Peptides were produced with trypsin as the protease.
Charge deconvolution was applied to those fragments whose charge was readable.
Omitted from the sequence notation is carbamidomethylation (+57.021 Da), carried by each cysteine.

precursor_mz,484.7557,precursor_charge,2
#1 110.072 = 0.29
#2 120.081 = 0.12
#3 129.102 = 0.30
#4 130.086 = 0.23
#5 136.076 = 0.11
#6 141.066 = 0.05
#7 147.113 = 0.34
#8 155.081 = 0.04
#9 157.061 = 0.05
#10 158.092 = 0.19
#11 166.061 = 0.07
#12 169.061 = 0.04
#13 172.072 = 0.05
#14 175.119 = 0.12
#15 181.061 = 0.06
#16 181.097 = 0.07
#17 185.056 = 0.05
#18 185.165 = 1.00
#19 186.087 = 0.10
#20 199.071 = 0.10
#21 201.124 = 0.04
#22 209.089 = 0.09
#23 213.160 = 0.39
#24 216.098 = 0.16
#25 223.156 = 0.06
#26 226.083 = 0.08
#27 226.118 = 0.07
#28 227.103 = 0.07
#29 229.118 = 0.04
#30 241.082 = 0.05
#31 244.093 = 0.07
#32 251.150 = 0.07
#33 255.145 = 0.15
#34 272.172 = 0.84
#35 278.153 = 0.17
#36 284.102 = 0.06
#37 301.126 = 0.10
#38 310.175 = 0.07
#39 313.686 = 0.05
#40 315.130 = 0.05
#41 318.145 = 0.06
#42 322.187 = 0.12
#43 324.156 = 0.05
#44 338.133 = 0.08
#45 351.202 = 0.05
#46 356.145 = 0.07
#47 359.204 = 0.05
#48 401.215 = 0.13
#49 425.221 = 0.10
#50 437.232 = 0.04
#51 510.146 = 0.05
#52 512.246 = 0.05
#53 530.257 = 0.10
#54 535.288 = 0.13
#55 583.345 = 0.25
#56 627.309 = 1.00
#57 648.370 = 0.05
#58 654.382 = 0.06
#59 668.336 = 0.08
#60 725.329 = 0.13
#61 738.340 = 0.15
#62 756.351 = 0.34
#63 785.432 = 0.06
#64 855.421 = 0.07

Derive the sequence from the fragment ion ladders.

The precursor m/z of 484.7557 at charge 2+ translates to a neutral mass of 967.497 Da.

y series, read from the C-terminus, starting from water plus a proton (19.018):
y1 175.119: +156.101 = R
y2 272.172: +97.053 = P
y3 401.215: +129.043 = E
y4 530.257: +129.042 = E
y5 627.309: +97.052 = P
y6 756.351: +129.042 = E
y7 855.421: +99.070 = V
Going from the last y ion to the whole peptide (MH+): 113.08 = L/I

Spectrum assigned to LVEPEEPR (calc. 967.497 Da). The masses do not tell L from I, so that choice is not read from the ladders.

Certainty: 99%
Peak assignments: 158.09: y1-NH3, 175.12: y1, 185.17: a2, 201.12: internal VE-CO, 213.16: b2, 227.10: internal EP, 229.12: internal VE, 255.15: y2-NH3, 272.17: y2, 338.13: internal EPE-H2O, 356.15: internal EPE, 401.22: y3, 512.25: y4-H2O, 530.26: y4, 627.31: y5, 738.34: y6-H2O, 756.35: y6, 855.42: y7